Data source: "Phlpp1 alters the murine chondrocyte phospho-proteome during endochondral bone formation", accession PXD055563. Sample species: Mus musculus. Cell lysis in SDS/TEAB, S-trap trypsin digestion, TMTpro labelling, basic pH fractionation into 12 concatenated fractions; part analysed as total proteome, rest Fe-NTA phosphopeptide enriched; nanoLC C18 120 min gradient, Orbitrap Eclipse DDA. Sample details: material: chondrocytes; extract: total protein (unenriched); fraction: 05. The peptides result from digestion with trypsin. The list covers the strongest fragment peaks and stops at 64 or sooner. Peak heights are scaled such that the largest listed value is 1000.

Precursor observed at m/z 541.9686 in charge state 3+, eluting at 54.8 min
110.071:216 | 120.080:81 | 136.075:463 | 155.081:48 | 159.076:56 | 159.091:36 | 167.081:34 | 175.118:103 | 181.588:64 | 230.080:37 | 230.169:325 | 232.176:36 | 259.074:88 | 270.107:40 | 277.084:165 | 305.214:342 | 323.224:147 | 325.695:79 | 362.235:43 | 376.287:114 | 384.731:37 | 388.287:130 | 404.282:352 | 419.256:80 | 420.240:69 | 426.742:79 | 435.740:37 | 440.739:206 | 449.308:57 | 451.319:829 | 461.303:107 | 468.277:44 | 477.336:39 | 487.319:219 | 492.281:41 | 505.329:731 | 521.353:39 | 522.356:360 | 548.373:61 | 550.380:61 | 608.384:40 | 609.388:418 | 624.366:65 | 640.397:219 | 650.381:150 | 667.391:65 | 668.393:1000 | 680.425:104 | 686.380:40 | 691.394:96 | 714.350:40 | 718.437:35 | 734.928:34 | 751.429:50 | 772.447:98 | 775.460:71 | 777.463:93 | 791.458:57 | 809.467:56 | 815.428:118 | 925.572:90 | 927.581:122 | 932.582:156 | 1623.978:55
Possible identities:
* [TMTpro]-VTYM[Oxidation]EASAK[TMTpro] (confidence 99%)
Elemental formula: C59[13C]14H120N12[15N]4O22S
Calculated mass: 1622.8835 Da
Bonds covered: 8 of 8
Source protein: Ras-related protein R-Ras2 (Rras2, P62071)
Protein's organism: Mus musculus
Ions assigned:
668.39 b3
451.32 y1
505.33 b2
136.08 imm. Y
609.39 y3
522.36 y2
404.28 b1
305.21 cleaved tag
640.40 a3
487.32 b2-H2O
277.08 internal M[Oxidation]E
650.38 b3-H2O
815.43 b4
376.29 a1
680.43 y4
259.07 internal M[Oxidation]E-H2O
791.46 y5-H2O
159.08 internal AS
809.47 y5
751.43 b4-CH4SO
477.34 a2